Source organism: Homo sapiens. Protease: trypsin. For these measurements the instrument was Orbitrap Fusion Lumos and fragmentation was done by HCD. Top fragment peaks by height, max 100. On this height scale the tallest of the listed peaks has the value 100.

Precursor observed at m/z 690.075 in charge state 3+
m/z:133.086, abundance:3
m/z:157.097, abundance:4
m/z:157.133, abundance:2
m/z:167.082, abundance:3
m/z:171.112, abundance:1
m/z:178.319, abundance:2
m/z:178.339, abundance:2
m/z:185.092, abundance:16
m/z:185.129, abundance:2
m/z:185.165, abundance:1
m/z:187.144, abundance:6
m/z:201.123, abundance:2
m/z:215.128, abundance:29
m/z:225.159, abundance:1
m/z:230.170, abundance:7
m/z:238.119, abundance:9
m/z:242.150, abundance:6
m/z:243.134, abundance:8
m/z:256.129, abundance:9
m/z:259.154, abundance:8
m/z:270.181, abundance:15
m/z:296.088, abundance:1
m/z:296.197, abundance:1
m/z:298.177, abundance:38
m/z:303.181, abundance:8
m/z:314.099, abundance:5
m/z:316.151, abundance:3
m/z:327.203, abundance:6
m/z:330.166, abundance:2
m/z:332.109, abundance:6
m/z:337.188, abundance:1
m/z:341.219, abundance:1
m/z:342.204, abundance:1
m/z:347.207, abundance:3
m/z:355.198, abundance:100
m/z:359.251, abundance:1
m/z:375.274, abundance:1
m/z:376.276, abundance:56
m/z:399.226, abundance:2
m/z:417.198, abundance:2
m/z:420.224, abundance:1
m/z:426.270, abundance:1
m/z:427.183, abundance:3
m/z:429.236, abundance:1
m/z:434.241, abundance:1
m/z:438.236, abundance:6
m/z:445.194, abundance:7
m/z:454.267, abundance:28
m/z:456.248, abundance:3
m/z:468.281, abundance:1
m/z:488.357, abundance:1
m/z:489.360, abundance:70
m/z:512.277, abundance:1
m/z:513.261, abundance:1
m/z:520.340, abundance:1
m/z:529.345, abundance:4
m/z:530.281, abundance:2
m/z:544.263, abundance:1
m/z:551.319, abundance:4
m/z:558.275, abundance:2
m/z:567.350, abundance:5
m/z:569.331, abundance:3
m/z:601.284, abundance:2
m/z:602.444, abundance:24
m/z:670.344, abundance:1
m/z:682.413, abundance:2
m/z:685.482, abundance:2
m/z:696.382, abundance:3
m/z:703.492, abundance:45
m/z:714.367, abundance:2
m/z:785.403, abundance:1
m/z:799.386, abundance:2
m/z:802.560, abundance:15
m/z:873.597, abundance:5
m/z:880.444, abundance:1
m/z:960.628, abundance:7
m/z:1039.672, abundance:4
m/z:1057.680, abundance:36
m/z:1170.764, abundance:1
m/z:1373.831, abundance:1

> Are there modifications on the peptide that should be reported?
Yes. The peptide carries the following: acetylation on the N-terminus and a TMT 6/10/11-plex tag on K18.

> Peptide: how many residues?
Its length is 18 residues.

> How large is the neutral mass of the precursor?
Mass (neutral) 2067.203 Da, computed as (m/z − 1.00728) × 3.

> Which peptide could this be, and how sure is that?
(+42.01)-AALGVLESDLPSAVTLLK(+229.16)
Estimated probability: 0.99

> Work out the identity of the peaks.
b4	355.20
y2	489.36
y1	376.28
y4	703.49
b3	298.18
y8	1057.68
b5	454.27
y3	602.44
b2	185.09
y5	802.56
a3	270.18
internal PSA	256.13
internal PSA-H2O	238.12
internal LE	243.13
internal LESD	445.19
cleaved tag	230.17
y7	960.63
a4	327.20
internal ESD	332.11
internal ALG	242.15
y6	873.60
b6	567.35
internal ESD-H2O	314.10
a2	157.10
y8²⁺	529.35
y8-H2O	1039.67
internal PSAVT	456.25
internal PSAVTL	569.33
b2-H2O	167.08
internal SDL	316.15
internal VT	201.12
internal GVLE	399.23
internal AL-CO	157.13
internal AL	185.13
internal LES	330.17
y4-H2O	685.48
internal ALGV	341.22
y8-H2O²⁺	520.34
internal VLES	429.24
a5	426.27
y9	1170.76
internal LG	171.11
b4-H2O	337.19
y1-NH3	359.25
internal VLE	342.20
b9-H2O	880.44